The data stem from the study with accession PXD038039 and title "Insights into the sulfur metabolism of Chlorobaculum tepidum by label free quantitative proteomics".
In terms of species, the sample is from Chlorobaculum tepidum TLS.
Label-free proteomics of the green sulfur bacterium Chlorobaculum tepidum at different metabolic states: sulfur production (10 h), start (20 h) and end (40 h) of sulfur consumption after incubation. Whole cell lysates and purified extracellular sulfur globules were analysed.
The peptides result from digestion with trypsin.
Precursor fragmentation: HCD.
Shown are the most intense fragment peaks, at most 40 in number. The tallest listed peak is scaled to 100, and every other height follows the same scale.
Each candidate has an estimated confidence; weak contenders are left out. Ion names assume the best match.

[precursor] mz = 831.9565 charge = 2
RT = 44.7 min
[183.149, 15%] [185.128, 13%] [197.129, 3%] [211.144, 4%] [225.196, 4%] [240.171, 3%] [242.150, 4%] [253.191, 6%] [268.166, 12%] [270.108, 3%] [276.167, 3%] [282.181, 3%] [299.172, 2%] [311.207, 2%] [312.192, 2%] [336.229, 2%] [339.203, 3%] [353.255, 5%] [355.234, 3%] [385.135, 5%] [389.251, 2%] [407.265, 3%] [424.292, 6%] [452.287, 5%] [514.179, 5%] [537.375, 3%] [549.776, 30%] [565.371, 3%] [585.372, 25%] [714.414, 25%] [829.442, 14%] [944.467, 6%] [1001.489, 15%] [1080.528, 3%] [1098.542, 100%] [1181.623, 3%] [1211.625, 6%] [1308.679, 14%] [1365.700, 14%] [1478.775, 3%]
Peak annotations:
183.149 → internal PL-CO
185.128 → b2
197.129 → internal PV
211.144 → internal PL
268.166 → internal LGP
270.108 → internal PGD
276.167 → y2
355.234 → b4
385.135 → internal PGDD
389.251 → y3
424.292 → a5
452.287 → b5
514.179 → internal PGDDE
537.375 → a6
549.776 → y10++
565.371 → b6
585.372 → y5
714.414 → y6
829.442 → y7
944.467 → y8
1001.489 → y9
1080.528 → y10-H2O
1098.542 → y10
1211.625 → y11
1308.679 → y12
1365.700 → y13
1478.775 → y14
Suggested sequence: ALLGPLPGDDEPVLTR
Conf.: very high
Mods: none
Calculated monoisotopic mass: 1661.8988 Da
Error: -0.2 ppm
Cleavages seen: 12 of 15
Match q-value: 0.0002
Protein: Phosphate transport system permease protein PstA (CT0898, Q8KDZ6)
Measured neutral mass: 1661.898 Da